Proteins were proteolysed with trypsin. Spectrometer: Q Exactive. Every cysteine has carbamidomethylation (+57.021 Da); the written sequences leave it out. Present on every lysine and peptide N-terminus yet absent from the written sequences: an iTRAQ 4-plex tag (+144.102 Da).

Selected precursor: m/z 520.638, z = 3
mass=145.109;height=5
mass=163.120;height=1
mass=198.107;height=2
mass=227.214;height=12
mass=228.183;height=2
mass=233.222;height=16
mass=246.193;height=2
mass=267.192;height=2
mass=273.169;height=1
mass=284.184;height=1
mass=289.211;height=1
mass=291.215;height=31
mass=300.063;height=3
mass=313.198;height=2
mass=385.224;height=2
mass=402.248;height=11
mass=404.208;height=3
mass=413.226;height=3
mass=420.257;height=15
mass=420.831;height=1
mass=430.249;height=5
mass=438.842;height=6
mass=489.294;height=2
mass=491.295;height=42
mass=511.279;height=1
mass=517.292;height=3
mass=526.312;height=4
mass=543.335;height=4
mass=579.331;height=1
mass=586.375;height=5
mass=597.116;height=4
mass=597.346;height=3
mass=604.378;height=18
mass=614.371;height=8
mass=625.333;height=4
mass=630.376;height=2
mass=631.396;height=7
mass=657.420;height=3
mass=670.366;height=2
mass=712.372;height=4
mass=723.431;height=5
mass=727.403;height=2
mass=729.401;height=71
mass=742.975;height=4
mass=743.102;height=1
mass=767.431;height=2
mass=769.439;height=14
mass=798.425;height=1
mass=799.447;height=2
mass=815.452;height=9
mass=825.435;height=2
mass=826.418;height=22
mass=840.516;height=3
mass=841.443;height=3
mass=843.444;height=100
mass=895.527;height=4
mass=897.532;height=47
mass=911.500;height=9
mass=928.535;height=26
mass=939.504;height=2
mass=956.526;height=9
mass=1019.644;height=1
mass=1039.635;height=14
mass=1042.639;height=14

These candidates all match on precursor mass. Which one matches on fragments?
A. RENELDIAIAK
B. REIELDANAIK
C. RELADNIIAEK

Candidate C. The matched b and y ions number 2 for A, 3 for B and 10 for C.

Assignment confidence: almost certain, 99%
Explained peaks: 145.109 -> intact tag, 291.215 -> y1, 402.248 -> y2-H2O, 413.226 -> b2-NH3, 420.257 -> y2, 430.249 -> b2, 491.295 -> y3, 526.312 -> b3-NH3, 543.335 -> b3, 586.375 -> a4, 597.346 -> b4-NH3, 604.378 -> y4, 614.371 -> b4, 712.372 -> b5-NH3, 729.401 -> b5, 815.452 -> a6, 825.435 -> b6-H2O, 826.418 -> b6-NH3, 843.444 -> b6, 928.535 -> a7, 939.504 -> b7-NH3, 956.526 -> b7